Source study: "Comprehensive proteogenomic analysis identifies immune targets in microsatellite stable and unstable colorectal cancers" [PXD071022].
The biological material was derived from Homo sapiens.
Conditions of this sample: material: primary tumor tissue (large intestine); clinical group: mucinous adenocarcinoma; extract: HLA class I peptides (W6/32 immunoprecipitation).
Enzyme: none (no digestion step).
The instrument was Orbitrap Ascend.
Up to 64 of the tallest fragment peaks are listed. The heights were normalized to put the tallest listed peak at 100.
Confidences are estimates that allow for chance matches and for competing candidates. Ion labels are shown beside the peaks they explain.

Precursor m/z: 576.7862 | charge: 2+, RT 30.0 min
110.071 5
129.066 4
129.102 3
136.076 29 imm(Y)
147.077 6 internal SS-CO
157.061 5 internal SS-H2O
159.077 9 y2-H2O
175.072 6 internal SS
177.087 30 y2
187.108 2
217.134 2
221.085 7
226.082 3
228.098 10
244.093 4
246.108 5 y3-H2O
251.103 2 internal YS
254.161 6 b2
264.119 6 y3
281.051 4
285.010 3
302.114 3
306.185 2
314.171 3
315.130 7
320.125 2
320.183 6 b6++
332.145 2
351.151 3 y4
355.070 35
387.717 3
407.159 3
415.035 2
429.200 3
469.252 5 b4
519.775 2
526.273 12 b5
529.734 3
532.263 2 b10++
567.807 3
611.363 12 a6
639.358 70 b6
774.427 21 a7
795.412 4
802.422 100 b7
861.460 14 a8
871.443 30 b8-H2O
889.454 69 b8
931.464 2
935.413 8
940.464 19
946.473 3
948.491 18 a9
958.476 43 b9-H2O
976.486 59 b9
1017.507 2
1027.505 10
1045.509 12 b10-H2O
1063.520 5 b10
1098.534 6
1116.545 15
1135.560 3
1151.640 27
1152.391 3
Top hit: RPSQGLYSSSA
Confidence: 99%
Modifications: none; Formula: C48H77N15O18; Explained intensity: 72%; Bonds covered: 8 of 10; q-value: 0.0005; Source protein: E3 ubiquitin-protein ligase UBR5 (UBR5, O95071); Residues: 2069-2079; Taxon: Homo sapiens; Measured neutral mass: 1151.558 Da; Residues whose order the peaks leave open: R1-P2, S3-Q4